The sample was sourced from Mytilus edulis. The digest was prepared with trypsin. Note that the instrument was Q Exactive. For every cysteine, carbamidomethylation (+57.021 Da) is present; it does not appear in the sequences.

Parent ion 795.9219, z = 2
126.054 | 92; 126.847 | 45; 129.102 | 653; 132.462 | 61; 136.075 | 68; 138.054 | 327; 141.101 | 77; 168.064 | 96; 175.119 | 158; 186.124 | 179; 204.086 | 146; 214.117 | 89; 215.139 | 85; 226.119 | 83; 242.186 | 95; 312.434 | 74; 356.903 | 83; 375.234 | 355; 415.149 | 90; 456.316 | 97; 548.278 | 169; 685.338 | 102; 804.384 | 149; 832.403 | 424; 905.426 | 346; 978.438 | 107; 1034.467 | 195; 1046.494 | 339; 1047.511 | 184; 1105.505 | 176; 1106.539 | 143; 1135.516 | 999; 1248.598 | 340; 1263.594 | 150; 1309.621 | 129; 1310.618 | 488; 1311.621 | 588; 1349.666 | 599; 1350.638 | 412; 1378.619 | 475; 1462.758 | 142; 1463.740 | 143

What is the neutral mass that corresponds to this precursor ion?
The m/z less the proton mass (1.00728), all multiplied by 2, is 1589.829 Da.

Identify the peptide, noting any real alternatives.
KLTITETQGEDISR - 99%

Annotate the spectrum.
1135.516 (y10), 1349.666 (y12), 375.234 (y3), 905.426 (y8), 1248.598 (y11), 1034.467 (y9), 175.119 (y1), 804.384 (y7), 1462.758 (y13), 456.316 (b4), 242.186 (b2)

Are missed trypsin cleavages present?
The sequence shows 1: after K1.

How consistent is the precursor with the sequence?
Using the theoretical m/z of 795.9203, one obtains an error of +2.0 ppm.

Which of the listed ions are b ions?
b2 and b4.

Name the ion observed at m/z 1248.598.
That's y11 at m/z 1248.598, in other words the last 11 residues (ITETQGEDISR), charge 1+.